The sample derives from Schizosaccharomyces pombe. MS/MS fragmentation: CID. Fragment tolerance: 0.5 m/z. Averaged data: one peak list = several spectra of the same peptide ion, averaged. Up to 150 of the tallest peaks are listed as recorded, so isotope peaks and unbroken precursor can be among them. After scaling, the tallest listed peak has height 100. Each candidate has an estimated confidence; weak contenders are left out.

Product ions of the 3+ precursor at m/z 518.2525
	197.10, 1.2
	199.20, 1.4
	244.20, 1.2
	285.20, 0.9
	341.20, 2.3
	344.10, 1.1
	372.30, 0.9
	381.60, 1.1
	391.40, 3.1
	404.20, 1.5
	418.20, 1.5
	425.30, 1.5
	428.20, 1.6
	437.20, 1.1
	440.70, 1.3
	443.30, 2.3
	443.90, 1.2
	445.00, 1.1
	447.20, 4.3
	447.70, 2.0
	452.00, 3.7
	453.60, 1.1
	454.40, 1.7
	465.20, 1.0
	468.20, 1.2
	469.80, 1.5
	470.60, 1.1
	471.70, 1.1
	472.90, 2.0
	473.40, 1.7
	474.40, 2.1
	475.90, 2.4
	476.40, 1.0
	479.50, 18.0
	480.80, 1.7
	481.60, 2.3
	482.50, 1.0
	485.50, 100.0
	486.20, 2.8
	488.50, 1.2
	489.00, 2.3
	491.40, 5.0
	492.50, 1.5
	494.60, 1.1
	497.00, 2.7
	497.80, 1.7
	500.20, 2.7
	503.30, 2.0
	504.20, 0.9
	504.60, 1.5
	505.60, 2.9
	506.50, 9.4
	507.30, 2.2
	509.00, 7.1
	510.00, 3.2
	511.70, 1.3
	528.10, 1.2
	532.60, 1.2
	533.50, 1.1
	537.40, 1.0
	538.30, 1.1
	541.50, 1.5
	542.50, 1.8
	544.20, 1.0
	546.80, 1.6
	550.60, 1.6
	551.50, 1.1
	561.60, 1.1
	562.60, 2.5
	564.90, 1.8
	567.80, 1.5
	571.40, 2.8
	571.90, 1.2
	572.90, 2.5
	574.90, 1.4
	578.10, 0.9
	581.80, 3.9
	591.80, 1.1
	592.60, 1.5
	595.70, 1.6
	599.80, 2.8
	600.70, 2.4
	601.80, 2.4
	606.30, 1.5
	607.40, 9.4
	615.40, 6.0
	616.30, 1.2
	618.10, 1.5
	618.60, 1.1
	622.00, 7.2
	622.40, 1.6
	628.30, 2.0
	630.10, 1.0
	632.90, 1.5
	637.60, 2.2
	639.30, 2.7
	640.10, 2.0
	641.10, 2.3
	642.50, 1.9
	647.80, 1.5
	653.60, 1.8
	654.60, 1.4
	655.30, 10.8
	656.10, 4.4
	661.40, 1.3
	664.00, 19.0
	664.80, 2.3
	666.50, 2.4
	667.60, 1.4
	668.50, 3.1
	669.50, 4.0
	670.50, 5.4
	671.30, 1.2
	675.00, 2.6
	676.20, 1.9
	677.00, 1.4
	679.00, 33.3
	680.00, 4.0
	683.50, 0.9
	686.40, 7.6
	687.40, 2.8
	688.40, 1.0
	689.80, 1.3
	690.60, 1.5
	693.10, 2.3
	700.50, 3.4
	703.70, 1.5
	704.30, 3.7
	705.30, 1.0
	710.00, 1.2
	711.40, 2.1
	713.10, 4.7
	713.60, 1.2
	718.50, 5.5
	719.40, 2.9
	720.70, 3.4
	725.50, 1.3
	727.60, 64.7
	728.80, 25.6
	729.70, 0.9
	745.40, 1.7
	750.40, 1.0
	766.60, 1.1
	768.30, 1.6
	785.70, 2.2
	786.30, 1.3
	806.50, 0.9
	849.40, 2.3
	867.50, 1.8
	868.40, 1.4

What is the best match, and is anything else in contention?
VPNTEYYASHFPK
Confidence: 99%

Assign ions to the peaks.
y3 (391.40), y5 (615.40), y8++ (506.50), y11++ (679.00), y12++ (727.60), y12+++ (485.50), b11++ (655.30), y12-H2O+++ (479.50), y5 iso1 (616.30)

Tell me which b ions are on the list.
b11.